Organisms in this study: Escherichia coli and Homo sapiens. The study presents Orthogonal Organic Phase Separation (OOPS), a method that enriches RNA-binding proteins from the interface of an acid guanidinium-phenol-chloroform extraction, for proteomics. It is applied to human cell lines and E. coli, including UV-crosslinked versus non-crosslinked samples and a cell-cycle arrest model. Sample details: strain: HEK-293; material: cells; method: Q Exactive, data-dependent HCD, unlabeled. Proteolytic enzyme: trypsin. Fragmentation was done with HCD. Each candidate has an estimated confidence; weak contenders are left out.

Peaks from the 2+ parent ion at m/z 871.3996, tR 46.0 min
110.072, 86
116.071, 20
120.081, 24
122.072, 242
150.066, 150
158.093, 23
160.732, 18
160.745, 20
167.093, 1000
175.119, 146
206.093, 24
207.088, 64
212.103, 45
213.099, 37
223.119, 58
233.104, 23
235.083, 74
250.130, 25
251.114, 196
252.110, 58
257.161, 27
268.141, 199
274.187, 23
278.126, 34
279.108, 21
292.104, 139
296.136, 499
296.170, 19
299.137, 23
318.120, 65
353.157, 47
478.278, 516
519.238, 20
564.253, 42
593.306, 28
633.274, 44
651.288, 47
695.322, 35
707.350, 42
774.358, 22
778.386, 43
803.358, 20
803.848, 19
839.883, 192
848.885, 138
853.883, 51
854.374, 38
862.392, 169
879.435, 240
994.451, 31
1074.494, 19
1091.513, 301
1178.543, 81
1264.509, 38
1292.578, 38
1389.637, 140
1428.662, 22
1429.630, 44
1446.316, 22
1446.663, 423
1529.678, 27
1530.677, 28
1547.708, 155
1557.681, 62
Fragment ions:
175.12 y1 +R
274.19 y2 +V
478.28 y4 +GF
593.31 y5 +D
707.35 y6 +N
778.39 y7 +A
879.44 y8 +T
994.45 y9 +D
1091.51 y10 +P
1178.54 y11 +S
1292.58 y12 +N
1389.64 y13 +P
695.32 y13(2+)
1446.66 y14 +G
1547.71 y15 +T
774.36 y15(2+)
296.14 b2 +H(cam)T
353.16 b3 +G
564.25 b5 +PN
651.29 b6 +S
1264.51 b12
158.09 y1-NH3
257.16 y2-NH3
1074.49 y10-NH3
1428.66 y14-H2O
1429.63 y14-NH3
1530.68 y15-NH3
278.13 b2-H2O
633.27 b6-H2O
167.09 a1
268.14 a2
862.39 prec-H2O(2+)
212.10 internal-PN
299.14 internal-PNS
110.07 immonium H
120.08 immonium F
Interpretation: H(cam)TGPNSPDTANDGFVR
Confidence: 70%
Other possibilities: (cam)-HTGPNSPDTANDGFVR (confidence 20%)
The peaks do not settle the modification site.
Neutral mass: 1740.785 Da